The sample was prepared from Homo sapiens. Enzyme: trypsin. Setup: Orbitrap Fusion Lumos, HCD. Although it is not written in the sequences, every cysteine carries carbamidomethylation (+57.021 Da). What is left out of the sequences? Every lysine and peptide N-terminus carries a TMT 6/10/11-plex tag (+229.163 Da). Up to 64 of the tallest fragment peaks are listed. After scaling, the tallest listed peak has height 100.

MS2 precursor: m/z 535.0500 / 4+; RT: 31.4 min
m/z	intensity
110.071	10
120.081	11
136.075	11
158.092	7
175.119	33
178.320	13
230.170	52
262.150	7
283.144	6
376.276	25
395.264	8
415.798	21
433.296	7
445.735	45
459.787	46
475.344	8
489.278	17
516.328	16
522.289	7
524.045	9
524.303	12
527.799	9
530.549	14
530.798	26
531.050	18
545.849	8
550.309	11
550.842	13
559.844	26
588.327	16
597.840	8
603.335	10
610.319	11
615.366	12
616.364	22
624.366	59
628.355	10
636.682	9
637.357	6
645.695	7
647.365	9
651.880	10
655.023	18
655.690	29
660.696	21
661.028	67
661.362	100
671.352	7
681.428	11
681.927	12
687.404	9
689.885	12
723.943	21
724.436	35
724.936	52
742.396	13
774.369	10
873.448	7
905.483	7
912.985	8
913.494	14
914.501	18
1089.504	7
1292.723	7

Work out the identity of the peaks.
175.119 is y1 +R; 262.150 is y2 +S; 489.278 is y4 +NI; 445.735 is y7^2 +MNR; 610.319 is y10^2 +ISE; 395.264 is b3^2 +TKT; 459.787 is b4^2 +E; 516.328 is b5^2 +I; 559.844 is b6^2 +S; 624.366 is b7^2 +E; 689.885 is b8^2 +M; 550.309 is b10^3 +NR; 588.327 is b11^3 +N; 655.023 is b13^3 +IS; 158.092 is y1-NH3; 628.355 is y5-NH3; 742.396 is y6-NH3; 873.448 is y7-NH3; 1089.504 is y9-NH3; 550.842 is b6-H2O^2; 615.366 is b7-H2O^2; 530.549 is precursor-H2O^4; 530.798 is precursor-NH3^4; 230.170 is cleaved tag; 531.050 is precursor-NH3^4 13C

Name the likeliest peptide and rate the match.
TKTEISEMNRNISR
Confidence: confident

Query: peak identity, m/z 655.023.
The annotation at m/z 655.023 is b13^3, which stands for the first 13 residues (TKTEISEMNRNIS), charge 3+.

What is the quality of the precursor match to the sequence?
The calculated m/z comes out at 535.0504, for an error of -0.8 ppm.

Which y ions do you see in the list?
y1, y2, y4, y7 and y10.

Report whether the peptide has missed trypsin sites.
2 missed: after K2 and R10.